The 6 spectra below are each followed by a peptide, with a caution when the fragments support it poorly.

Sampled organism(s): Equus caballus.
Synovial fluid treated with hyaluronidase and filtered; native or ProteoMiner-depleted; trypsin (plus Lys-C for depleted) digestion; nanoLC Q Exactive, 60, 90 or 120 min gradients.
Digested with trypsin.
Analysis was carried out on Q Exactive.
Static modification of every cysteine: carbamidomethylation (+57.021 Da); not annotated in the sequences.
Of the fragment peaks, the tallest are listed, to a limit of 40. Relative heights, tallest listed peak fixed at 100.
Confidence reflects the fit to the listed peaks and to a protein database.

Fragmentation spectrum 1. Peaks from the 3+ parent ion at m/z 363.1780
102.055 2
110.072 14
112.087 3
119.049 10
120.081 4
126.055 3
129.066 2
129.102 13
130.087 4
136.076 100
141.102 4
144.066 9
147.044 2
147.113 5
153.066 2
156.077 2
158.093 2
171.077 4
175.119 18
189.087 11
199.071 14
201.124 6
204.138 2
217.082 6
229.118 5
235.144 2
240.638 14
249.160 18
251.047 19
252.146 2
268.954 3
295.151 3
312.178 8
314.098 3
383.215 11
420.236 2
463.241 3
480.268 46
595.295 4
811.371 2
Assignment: YIDTDPAHR [0.99]
Assignments:
175.119 y1
312.178 y2
383.215 y3
480.268 y4
240.638 y4^2
595.295 y5
811.371 y7
158.093 y1-NH3
295.151 y2-NH3
463.241 y4-NH3
249.160 a2
189.087 int. DT-CO
199.071 int. DT-H2O
201.124 int. ID-CO
217.082 int. DT
229.118 int. ID
110.072 imm H
112.087 imm R-NH3
136.076 imm Y

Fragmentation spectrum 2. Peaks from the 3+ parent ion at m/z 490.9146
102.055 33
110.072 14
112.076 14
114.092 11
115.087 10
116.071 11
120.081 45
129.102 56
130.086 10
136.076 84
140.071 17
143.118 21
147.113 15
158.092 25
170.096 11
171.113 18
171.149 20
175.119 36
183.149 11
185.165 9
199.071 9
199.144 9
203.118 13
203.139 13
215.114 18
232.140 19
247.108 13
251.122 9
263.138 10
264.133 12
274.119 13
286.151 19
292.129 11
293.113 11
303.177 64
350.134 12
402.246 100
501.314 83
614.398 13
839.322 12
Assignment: QYYEGSEIVVAGR [0.99]
Assignments:
175.119 y1
232.140 y2
303.177 y3
402.246 y4
501.314 y5
614.398 y6
292.129 b2
158.092 y1-NH3
215.114 y2-NH3
286.151 y3-NH3
274.119 b2-H2O
839.322 b7-H2O
264.133 a2
143.118 int. VA-CO
171.113 int. VA
171.149 int. VV-CO
199.144 int. VV
293.113 int. YE
350.134 int. YEG
102.055 imm E
136.076 imm Y

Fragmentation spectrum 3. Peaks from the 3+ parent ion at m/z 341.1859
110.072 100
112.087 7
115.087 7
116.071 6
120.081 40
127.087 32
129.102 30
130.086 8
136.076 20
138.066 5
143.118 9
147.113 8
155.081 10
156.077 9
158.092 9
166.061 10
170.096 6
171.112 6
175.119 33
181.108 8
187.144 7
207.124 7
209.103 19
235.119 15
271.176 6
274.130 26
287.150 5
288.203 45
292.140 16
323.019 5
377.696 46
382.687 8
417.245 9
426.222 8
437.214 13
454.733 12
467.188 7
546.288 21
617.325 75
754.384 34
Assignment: LGPHAEELR [0.99]
Assignments:
175.119 y1
288.203 y2
417.245 y3
546.288 y4
617.325 y5
754.384 y6
377.696 y6^2
426.222 y7^2
454.733 y8^2
171.112 b2
158.092 y1-NH3
271.176 y2-NH3
143.118 a2
127.087 int. GP-CO
155.081 int. GP
181.108 int. HA-CO
207.124 int. PH-CO
209.103 int. HA
235.119 int. PH
292.140 int. GPH
467.188 int. HAEE
110.072 imm H
112.087 imm R-NH3

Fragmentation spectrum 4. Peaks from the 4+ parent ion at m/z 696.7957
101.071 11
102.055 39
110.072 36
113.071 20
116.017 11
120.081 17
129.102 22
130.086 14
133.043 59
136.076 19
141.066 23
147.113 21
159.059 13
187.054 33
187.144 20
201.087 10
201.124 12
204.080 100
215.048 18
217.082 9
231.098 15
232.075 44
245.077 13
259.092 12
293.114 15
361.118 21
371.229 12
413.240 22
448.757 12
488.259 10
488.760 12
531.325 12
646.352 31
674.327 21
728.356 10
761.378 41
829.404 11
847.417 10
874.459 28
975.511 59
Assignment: CAEESCFMHQADDEVTLDDRLDK [0.90]
Assignments:
147.113 y1
531.325 y4
646.352 y5
761.378 y6
874.459 y7
975.511 y8
488.259 y8^2
232.075 b2
361.118 b3
129.102 y1-H2O
130.086 y1-NH3
133.043 a1
204.080 a2
201.087 int. AE
201.124 int. VT
217.082 int. ES
231.098 int. EE-CO
245.077 int. DE
259.092 int. EE
101.071 imm Q
102.055 imm E
110.072 imm H
120.081 imm F

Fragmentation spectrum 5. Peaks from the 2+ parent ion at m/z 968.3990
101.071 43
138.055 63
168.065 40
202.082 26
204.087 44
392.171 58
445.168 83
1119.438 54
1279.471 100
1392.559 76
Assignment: NSQDVICSNAGTCHCGR [0.90]
Assignments:
392.171 y3
1119.438 y10
1279.471 y11
1392.559 y12
202.082 b2
445.168 b4
101.071 imm Q

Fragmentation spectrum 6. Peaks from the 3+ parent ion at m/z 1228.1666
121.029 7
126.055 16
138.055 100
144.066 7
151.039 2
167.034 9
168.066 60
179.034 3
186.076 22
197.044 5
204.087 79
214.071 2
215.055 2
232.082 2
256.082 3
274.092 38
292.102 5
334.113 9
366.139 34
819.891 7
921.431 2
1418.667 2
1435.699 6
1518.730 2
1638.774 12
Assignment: none found